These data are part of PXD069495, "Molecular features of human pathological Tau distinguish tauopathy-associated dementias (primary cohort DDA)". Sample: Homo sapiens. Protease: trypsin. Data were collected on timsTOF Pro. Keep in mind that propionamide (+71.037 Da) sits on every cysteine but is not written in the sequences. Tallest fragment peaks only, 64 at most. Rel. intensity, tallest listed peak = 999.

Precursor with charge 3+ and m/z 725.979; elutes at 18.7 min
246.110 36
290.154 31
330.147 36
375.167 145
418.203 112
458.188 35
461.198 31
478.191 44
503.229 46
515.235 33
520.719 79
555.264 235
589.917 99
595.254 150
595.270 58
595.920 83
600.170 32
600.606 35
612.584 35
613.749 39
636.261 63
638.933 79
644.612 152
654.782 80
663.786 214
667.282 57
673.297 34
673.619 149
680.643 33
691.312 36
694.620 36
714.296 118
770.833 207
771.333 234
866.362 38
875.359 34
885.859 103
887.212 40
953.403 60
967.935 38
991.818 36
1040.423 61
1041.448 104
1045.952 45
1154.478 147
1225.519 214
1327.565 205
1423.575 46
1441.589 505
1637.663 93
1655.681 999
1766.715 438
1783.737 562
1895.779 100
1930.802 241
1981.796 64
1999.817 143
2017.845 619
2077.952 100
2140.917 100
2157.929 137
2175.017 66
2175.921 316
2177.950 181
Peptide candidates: {"SASFQDVDTANSSCHHQDR": "very strong, 99%"}
Modifications: only the fixed ones
Share of listed intensity explained: 69%
Backbone bonds with an ion: 14 of 18
Protein match: Sorbin and SH3 domain-containing protein 2 (SORBS2, O94875)
Location: 811-829
Protein's organism: Homo sapiens
Precursor neutral mass: 2174.915 Da
Ions assigned: 418.203 [y3] | 555.264 [y4] | 866.362 [y6] | 953.403 [y7] | 1040.423 [y8] | 520.719 [y8²⁺] | 1154.478 [y9] | 1225.519 [y10] | 663.786 [y11²⁺] | 1441.589 [y12] | 770.833 [y13²⁺] | 1655.681 [y14] | 1783.737 [y15] | 1930.802 [y16] | 2017.845 [y17] | 246.110 [b3] | 636.261 [b6] | 654.782 [y11-H2O²⁺] | 1423.575 [y12-H2O] | 1637.663 [y14-H2O] | 1766.715 [y15-NH3] | 1999.817 [y17-H2O] | 375.167 [b4-H2O] | 503.229 [b5-H2O] | 2175.921 [precursor] | 458.188 [internal-QDVD] | 478.191 [internal-SFQD] | 771.333 [y13²⁺ isotope]